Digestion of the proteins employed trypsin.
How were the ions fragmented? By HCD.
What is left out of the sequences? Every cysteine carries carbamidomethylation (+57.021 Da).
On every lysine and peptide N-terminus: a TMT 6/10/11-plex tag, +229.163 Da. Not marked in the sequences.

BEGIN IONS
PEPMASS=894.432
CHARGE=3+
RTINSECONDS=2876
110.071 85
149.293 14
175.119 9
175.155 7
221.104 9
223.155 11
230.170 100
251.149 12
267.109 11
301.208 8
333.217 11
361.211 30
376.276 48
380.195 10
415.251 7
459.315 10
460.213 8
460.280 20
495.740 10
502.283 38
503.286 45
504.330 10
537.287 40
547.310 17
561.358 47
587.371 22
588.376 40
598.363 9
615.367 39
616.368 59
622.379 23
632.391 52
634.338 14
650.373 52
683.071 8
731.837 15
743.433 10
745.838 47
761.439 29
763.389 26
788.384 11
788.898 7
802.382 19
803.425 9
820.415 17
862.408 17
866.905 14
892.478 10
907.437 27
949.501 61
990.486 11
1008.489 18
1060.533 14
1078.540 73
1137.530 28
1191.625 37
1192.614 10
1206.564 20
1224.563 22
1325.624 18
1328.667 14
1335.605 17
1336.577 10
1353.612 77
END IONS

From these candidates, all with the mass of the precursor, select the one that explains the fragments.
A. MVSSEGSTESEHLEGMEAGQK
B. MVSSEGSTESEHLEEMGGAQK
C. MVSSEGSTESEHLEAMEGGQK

A, peptide MVSSEGSTESEHLEGMEAGQK. b and y ions matched in the spectrum: 24 for A, 21 for B and 21 for C.

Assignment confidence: confident, 99%
Peaks accounted for: 376.276 y1+, 504.330 y2+, 561.358 y3+, 632.391 y4+, 761.439 y5+, 892.478 y6+, 949.501 y7+, 1078.540 y8+, 1191.625 y9+, 1328.667 y10+, 361.211 b1+, 460.280 b2+, 547.310 b3+, 634.338 b4+, 763.389 b5+, 820.415 b6+, 907.437 b7+, 1008.489 b8+, 1137.530 b9+, 1224.563 b10+, 1353.612 b11+, 745.838 b12++, 802.382 b13++, 866.905 b14++, 615.367 y4-NH3+, 743.433 y5-H2O+, 1060.533 y8-H2O+, 990.486 b8-H2O+, 1206.564 b10-H2O+, 1335.605 b11-H2O+, 333.217 a1+, 223.155 int. HL-CO, 251.149 int. HL, 267.109 int. EH, 380.195 int. EHL, 110.071 imm(H), 230.170 tag ion